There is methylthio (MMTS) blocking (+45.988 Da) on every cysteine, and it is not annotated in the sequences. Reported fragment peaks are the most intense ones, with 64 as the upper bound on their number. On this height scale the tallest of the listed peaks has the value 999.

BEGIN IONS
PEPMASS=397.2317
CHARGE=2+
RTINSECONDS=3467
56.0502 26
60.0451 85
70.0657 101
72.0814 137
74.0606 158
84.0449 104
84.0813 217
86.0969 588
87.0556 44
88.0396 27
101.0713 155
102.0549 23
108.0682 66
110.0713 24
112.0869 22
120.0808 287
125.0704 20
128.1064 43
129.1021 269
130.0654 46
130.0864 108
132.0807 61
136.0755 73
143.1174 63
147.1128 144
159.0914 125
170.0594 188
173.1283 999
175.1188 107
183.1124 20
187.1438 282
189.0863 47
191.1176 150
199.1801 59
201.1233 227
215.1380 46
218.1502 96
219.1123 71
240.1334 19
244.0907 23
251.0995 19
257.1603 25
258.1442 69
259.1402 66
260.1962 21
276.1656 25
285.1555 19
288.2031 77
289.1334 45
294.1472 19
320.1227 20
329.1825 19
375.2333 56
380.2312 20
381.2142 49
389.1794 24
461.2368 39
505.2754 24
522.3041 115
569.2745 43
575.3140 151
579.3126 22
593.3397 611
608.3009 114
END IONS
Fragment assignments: y1+ +R = 175.1188, y2+ +T = 276.1656, y3+ +V = 375.2333, y4+ +F = 522.3041, y5+ +A = 593.3397, b2+ +TV = 201.1233, y2-NH3+ = 259.1402, y4-NH3+ = 505.2754, b2-H2O+ = 183.1124, a1+ = 74.0606, a2+ = 173.1283, internal AF-CO = 191.1176, internal AF = 219.1123, imm(V) = 72.0814, imm(R-NH3) = 112.0869, imm(F) = 120.0808
Call: TVAFVTR
Conf.: 0.99
Molecular formula: C36H60N10O10 | Calculated monoisotopic mass: 792.4494 Da | Error: -0.7 ppm | Intensity explained: 44% | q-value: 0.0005 | Protein: Arrestin-related trafficking adapter 10 (ART10, P18634) | Order not fixed by the main ion series: T1-V2

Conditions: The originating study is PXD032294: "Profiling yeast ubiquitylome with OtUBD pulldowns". Species sampled: Saccharomyces cerevisiae. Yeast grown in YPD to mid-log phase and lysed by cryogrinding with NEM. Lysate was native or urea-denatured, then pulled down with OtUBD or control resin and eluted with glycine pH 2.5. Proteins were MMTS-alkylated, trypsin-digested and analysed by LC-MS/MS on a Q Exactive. Enzymatic digestion was performed using trypsin. Measurements were performed with Q Exactive as the instrument.